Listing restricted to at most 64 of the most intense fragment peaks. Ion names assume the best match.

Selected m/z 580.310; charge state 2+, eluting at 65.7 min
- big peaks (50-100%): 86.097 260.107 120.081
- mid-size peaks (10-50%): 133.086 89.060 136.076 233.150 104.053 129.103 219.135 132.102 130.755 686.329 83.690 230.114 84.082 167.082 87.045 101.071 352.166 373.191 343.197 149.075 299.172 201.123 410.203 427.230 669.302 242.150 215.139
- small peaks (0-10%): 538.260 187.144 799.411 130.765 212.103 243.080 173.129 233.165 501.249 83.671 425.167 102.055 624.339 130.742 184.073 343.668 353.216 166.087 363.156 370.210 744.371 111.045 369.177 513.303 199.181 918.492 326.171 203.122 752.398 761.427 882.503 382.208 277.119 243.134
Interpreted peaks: y1 +L 132.102; y2 +T 233.150; b2 +MQ 260.107; b3 +I 373.191; b4 +Q 501.249; b6 +QG 686.329; b7 +L 799.411; y2-H2O 215.139; y3-H2O 343.197; y5-H2O 513.303; y8-H2O 882.503; b2-NH3 243.080; b6-NH3 669.302; internal-QGL 299.172; internal-QIQ 370.210; internal-IQQG 427.230; imm(L/I) 86.097; imm(Q) 101.071; imm(M) 104.053
Candidates, best first: {"MQIQQGLQTL": "99%"}
Elemental formula: C49H86N14O16S
Explained intensity: 39%
Bonds covered: 7 of 9
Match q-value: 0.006
Protein match: Ubiquilin-2 (UBQLN2, Q9UHD9)
Protein positions: 456-465
Organism: Homo sapiens
Residues the ladder does not order: M1-Q2, Q5-G6

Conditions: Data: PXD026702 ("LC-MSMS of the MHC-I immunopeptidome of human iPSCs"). Taxonomy: Homo sapiens. Conditions of this sample: strain: Fibro-iPSC; material: cells; treatment: untreated; extract: MHC class I immunoprecipitation (W6/32). The workflow contained no protease digestion step. Instrument of acquisition: Q Exactive HF.